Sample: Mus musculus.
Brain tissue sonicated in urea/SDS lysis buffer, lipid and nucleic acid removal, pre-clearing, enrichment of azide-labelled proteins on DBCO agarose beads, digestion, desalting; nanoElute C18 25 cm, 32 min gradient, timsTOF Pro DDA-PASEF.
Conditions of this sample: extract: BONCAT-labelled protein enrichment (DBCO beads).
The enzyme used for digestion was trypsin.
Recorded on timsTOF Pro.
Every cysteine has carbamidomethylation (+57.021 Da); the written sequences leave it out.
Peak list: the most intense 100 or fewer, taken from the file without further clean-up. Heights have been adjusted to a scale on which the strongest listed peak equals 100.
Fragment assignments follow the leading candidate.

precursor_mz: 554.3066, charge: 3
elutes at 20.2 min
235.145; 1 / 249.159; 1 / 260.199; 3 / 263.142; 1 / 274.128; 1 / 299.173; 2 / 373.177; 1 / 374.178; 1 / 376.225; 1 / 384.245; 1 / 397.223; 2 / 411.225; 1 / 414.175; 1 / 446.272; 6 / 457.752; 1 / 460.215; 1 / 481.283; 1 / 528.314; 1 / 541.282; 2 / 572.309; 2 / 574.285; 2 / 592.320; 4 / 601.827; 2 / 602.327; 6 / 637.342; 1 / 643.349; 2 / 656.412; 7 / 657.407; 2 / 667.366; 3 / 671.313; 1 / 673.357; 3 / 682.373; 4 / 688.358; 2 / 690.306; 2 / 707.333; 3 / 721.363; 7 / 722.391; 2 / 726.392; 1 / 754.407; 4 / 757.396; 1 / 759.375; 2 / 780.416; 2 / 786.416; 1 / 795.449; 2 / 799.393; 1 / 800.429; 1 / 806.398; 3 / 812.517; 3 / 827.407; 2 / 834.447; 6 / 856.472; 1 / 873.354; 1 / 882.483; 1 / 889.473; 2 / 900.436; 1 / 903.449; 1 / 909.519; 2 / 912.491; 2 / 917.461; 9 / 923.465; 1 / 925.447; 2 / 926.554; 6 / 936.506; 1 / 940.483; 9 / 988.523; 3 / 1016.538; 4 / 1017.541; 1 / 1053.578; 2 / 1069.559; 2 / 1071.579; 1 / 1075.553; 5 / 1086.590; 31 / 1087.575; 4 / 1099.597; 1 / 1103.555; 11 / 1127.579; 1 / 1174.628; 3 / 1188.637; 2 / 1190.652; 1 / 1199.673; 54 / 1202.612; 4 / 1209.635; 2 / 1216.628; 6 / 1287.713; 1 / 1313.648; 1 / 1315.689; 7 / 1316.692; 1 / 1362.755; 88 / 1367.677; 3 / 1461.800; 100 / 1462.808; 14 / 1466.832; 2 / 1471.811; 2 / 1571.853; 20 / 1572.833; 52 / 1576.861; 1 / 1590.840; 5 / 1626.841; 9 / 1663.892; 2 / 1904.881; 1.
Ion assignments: VY-CO internal = 235.145; y2 = 260.199; VY internal = 263.142; b3 = 299.173; VYL internal = 376.225; PLW internal = 397.223; y3 = 446.272; y5 = 656.412; y10-NH3++ = 673.357; y12++ = 795.449; y6 = 812.517; y7-NH3 = 909.519; y7 = 926.554; y8-NH3 = 1069.559; y8 = 1086.590; y9 = 1199.673; y10 = 1362.755; y11 = 1461.800; y11 isotope = 1462.808; y12-NH3 = 1572.833
Proposed peptide: AQVYLCNRPLWLK
How sure: 99%
Modifications: only the fixed ones
Theoretical neutral mass: 1659.8919 Da
Share of listed intensity explained: 63%
Precursor neutral mass: 1659.898 Da